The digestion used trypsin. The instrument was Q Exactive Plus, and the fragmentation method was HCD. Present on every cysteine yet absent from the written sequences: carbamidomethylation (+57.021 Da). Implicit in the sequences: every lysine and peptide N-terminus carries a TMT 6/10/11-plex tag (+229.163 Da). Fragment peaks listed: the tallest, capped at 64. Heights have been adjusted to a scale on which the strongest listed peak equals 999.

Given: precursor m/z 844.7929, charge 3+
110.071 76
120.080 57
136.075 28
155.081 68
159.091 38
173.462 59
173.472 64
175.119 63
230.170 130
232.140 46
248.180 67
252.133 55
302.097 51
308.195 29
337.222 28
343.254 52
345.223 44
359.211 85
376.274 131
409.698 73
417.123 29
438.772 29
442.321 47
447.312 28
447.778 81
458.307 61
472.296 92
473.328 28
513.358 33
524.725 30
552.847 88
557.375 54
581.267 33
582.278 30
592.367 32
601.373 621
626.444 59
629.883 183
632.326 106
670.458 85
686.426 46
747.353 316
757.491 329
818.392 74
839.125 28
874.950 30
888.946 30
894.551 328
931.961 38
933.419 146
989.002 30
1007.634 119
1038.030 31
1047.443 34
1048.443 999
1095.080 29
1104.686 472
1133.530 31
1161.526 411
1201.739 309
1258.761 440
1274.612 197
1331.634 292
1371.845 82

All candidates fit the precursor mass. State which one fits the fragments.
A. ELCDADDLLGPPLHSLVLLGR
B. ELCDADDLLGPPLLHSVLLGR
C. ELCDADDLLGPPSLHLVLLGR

A

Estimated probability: 0.99
Ions assigned: {"110.07": "imm(H)", "155.08": "internal-GP", "175.12": "y1", "230.17": "whole tag", "232.14": "y2", "252.13": "internal-GPP", "302.10": "internal-DAD", "308.20": "internal-PPL", "345.22": "y3", "359.21": "b1", "417.12": "internal-DADD", "438.77": "y8-H2O^2", "447.78": "y8^2", "458.31": "y4", "472.30": "b2", "552.85": "y10^2", "557.38": "y5", "592.37": "y11-H2O^2", "601.37": "y11^2", "629.88": "y12^2", "632.33": "b3", "670.46": "y6", "686.43": "y13^2", "747.35": "b4", "757.49": "y7", "818.39": "b5", "839.13": "precursor-NH3^3", "894.55": "y8", "931.96": "b15^2", "933.42": "b6", "1007.63": "y9", "1038.03": "b17^2", "1048.44": "b7", "1104.69": "y10", "1133.53": "a8", "1161.53": "b8", "1201.74": "y11", "1258.76": "y12", "1274.61": "b9", "1331.63": "b10", "1371.85": "y13"}